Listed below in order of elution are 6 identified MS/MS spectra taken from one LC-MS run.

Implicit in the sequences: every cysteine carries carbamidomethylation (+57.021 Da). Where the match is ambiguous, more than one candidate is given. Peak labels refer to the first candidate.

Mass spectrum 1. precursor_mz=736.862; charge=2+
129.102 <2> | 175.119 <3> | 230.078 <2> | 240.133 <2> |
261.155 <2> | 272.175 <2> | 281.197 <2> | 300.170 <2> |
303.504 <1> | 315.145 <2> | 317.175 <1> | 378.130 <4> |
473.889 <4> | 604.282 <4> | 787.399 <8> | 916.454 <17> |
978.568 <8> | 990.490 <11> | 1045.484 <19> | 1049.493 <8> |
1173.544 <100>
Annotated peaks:
ion	m/z
y1	175.119
a2	272.175
b2	300.170
internal WGA	315.145
y7	787.399
y8	916.454
y9	1045.484
y11	1173.544
Candidate: IWGAEEENAAQVR
Probability: 90%
Formula: C63H97N19O22 | Measured neutral mass: 1471.709 Da

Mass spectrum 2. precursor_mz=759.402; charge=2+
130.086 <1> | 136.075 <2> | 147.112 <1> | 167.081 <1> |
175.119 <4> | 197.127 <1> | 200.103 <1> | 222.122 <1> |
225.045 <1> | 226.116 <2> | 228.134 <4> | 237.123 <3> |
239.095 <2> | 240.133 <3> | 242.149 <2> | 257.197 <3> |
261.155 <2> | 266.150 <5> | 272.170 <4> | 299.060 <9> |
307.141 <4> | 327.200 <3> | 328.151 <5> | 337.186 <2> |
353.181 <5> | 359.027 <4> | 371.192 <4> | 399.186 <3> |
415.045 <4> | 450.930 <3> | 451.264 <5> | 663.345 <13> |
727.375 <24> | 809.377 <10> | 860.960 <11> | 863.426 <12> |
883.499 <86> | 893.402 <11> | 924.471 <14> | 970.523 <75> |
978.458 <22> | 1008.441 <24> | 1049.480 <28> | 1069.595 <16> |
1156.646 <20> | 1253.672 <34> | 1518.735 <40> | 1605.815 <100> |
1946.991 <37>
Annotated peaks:
ion	m/z
immonium Y	136.075
y1	175.119
a2	237.123
y2	272.170
internal PSVS	371.192
y9	883.499
y10	970.523
y11	1069.595
y12	1156.646
y13	1253.672
Candidate: YTPSVSPSASAVVPR
Probability: 99%
Formula: C67H108N18O22 | Measured neutral mass: 1516.789 Da

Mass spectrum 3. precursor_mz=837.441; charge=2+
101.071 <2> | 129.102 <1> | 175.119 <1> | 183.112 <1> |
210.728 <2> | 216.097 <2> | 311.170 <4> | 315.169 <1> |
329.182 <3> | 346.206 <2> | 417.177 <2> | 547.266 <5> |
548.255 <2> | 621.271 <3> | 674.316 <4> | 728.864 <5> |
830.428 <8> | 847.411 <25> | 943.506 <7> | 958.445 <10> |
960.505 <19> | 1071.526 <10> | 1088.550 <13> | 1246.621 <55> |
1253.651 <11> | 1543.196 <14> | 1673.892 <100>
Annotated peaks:
ion	m/z
immonium Q	101.071
y1-H2O	129.102
b2-H2O	183.112
internal SQ	216.097
b3-H2O	311.170
b3	329.182
y5	547.266
y14-NH3++	728.864
y8	847.411
y9	960.505
y10-NH3	1071.526
y10	1088.550
y12	1246.621
Candidate: LSQVSAQLTQAEEAAK
Probability: 90%
Formula: C70H120N20O27 | Measured neutral mass: 1672.867 Da

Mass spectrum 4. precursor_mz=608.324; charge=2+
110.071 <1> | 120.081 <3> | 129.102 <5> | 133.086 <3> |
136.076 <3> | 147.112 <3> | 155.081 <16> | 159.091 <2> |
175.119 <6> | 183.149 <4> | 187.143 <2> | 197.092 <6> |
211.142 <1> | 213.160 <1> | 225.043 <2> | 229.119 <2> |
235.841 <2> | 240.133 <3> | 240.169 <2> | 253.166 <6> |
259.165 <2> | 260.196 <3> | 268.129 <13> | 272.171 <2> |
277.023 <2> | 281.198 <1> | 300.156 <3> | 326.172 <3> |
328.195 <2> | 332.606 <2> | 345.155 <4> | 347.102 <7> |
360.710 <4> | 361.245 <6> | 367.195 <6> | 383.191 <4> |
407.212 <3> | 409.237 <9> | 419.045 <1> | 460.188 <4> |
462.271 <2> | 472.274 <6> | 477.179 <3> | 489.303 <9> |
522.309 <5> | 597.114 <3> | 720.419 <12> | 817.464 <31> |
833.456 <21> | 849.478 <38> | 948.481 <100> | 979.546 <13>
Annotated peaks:
ion	m/z
y1-H2O	129.102
y1	147.112
b2	155.081
internal PI-CO	183.149
internal PI	211.142
internal ID	229.119
a3	240.169
y2	260.196
internal PID	326.172
internal DCA	347.102
y3	361.245
b4	383.191
internal IDCA	460.188
y4-NH3	472.274
y4	489.303
y7	833.456
y8	948.481
Candidate: GPIDCALQTLK
Probability: 99%
Formula: C52H90N14O17S | Measured neutral mass: 1214.633 Da

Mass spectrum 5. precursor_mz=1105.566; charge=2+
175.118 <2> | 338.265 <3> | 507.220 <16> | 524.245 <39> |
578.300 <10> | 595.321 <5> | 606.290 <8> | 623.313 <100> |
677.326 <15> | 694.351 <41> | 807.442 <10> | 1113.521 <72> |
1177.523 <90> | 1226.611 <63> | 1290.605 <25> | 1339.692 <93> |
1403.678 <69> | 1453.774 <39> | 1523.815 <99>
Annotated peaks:
ion	m/z
y1	175.118
b5-NH3	507.220
b5	524.245
a6	595.321
b6-NH3	606.290
b6	623.313
b7-NH3	677.326
b7	694.351
b8	807.442
y10-CH4SO	1113.521
y10	1177.523
y11-CH4SO	1226.611
y11	1290.605
y12-CH4SO	1339.692
y12	1403.678
y14-CH4SO	1523.815
Candidate: [-17.0265]-QIANNVAIIIGQQEEM[+15.9949]NAVR
Probability: 90%
Formula: C93H156N28O32S | Measured neutral mass: 2209.117 Da

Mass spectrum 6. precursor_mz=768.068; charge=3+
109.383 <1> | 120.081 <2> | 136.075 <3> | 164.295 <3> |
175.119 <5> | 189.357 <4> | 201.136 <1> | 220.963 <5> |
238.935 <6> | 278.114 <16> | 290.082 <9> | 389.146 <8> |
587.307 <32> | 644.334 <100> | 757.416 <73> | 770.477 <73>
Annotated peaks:
ion	m/z
immonium Y	136.075
y1	175.119
b2	278.114
internal CE	290.082
internal CEV	389.146
y5	587.307
y6	644.334
y7	757.416
Candidate: YNVAQQLVQLCEVLGPDVTR
Probability: 90%
Formula: C100H164N28O32S | Measured neutral mass: 2301.182 Da

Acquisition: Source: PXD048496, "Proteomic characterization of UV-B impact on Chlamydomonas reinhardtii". Sample species: Chlamydomonas reinhardtii. The sample: material: cells, membrane-enriched pellet; treatment: UV-B; time: 16 h; medium: High Salt Medium. Digestion was done with trypsin. The instrument used was Q Exactive HF.